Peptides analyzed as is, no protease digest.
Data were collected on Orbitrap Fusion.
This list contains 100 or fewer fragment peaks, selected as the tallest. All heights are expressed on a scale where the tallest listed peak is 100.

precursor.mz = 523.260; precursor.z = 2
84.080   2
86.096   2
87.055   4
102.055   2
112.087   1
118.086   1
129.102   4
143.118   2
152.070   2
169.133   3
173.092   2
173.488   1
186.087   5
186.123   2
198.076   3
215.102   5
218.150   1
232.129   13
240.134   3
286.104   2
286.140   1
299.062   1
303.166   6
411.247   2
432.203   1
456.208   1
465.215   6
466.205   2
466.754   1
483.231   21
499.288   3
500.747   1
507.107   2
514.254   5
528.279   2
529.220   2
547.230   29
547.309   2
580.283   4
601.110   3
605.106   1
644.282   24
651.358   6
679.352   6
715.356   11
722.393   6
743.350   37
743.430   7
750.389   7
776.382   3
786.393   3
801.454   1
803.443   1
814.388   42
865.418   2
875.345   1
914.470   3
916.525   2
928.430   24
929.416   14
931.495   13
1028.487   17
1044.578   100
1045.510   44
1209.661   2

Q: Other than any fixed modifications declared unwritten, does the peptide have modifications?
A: Yes, list oxidation on M2.

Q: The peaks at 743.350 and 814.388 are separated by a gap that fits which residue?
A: Peak-to-peak difference 71.038; matches alanine (A), residue mass 71.037.

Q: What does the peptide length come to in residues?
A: Residue count: 10.

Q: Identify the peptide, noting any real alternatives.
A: RM[Oxidation]AGDPVANV
Confidence in the match: near certain
Not ruled out: none in contention

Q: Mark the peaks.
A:
118.086  y1
232.129  y2
303.166  y3
499.288  y5
432.203  b4
547.230  b5
644.282  b6
743.350  b7
814.388  b8
928.430  b9
215.102  y2-NH3
286.140  y3-NH3
483.231  b5-CH4SO
529.220  b5-H2O
580.283  b6-CH4SO
679.352  b7-CH4SO
750.389  b8-CH4SO
456.208  b9-NH3^2
715.356  a7
786.393  a8
514.254  precursor-H2O^2
1045.510  precursor
87.055  N immonium
112.087  R-NH3 immonium